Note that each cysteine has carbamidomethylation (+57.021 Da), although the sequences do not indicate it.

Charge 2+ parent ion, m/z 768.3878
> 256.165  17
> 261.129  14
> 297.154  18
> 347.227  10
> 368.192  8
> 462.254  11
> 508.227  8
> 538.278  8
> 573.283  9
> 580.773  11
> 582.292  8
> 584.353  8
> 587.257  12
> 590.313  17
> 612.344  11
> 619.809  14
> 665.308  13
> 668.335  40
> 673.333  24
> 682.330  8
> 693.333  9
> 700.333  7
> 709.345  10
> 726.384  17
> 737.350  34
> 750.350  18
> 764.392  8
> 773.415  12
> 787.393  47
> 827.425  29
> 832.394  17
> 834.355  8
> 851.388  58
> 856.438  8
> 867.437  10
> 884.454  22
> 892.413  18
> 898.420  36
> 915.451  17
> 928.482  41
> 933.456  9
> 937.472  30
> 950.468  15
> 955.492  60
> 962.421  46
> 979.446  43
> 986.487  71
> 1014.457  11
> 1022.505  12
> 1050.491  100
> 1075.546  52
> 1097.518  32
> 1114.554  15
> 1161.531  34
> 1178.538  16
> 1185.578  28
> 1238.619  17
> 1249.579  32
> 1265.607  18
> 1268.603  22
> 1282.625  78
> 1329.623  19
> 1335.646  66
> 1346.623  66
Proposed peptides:
* SLPYFTTHSDLVR 90%
PTMs: none | Elemental formula: C70H106N18O21 | Theoretical neutral mass: 1534.7780 Da | Precursor error: -11.0 ppm | Cleavages seen: 6 of 12 | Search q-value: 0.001 | Source protein: dihydropyrimidine dehydrogenase (NADP(+)) (PPAR00522_LOCUS17979, A0A7S0VCA2) | Residues: 371-383 | Observed mass: 1534.761 Da | Order taken from the database: S1-L2, H8-R13
Fragment ions:
- y6, 726.384
- y7, 827.425
- y8, 928.482
- y9, 1075.546
- y9++, 538.278
- y10, 1238.619
- y10++, 619.809
- y11, 1335.646
- y11++, 668.335
- b6, 709.345
Probable second peptide in the scan: VGVIGWGSQAPAQAQNM(+15.99)QDSLK (3+, m/z 767.71): b3 256.165, y3 347.227, y4 462.254, y5 590.313, b6 612.344, y6 737.350, y7 851.388, b9 884.454, b10 955.492, y8 979.446, y10 1178.538, y11 1249.579, y12 1346.623

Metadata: Derived from Polytomella sp. SAG 198.80. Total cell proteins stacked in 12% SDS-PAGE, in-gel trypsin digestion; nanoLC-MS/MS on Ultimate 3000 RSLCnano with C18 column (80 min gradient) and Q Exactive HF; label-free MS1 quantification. The protein sample was treated with trypsin for digestion. The peptides were measured on Q Exactive HF.